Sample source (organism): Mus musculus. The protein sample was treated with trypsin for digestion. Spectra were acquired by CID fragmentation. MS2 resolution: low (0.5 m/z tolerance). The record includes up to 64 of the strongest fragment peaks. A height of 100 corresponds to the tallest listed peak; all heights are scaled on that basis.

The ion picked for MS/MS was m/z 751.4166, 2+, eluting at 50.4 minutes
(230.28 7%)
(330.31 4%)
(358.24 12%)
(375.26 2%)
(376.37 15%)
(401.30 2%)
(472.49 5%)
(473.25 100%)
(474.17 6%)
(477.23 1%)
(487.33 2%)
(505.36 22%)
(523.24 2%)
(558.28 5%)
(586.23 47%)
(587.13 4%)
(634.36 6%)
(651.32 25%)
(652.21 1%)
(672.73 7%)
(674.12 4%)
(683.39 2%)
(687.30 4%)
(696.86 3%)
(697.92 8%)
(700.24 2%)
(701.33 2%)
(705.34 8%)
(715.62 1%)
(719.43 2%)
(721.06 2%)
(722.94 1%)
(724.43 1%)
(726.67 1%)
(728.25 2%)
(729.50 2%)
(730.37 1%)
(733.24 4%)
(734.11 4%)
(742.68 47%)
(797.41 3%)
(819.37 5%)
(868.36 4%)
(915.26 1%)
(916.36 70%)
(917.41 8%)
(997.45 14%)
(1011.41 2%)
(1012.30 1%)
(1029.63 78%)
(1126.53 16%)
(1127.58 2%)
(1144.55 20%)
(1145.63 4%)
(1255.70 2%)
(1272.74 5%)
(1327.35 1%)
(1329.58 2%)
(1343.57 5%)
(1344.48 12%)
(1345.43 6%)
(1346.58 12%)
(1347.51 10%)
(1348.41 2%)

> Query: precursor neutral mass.
The expression (m/z − 1.00728) × 2 evaluates to 1500.819 Da.

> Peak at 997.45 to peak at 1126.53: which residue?
The gap comes to 129.08. The residue that fits is glutamate (E), residue mass 129.04.

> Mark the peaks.
y1 +K[TMT6plex] 376.37 | y2 +E 505.36 | y3 +E 634.36 | y4 +A 705.34 | y5 +N 819.37 | y6 +P 916.36 | y7 +L 1029.63 | y8 +D 1144.55 | b1 +[TMT6plex]-Q 358.24 | b2 +D 473.25 | b3 +L 586.23 | b4 +P 683.39 | b5 +N 797.41 | b6 +A 868.36 | b7 +E 997.45 | b8 +E 1126.53 | y4-H2O 687.30 | y5-H2O++ 401.30 | a1 330.31 | a3 558.28 | precursor-H2O++ 742.68 | b2 13C 474.17 | b3 13C 587.13 | y6 13C 917.41 | y8 13C 1145.63

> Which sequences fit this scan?
[TMT6plex]-QDLPNAEEK[TMT6plex]
ID confidence: very strong
Also possible: none found

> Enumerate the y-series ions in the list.
y1, y2, y3, y4, y5, y6, y7 and y8.

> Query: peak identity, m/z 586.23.
The peak at m/z 586.23 is b3: the first 3 residues (QDL), charge 1+.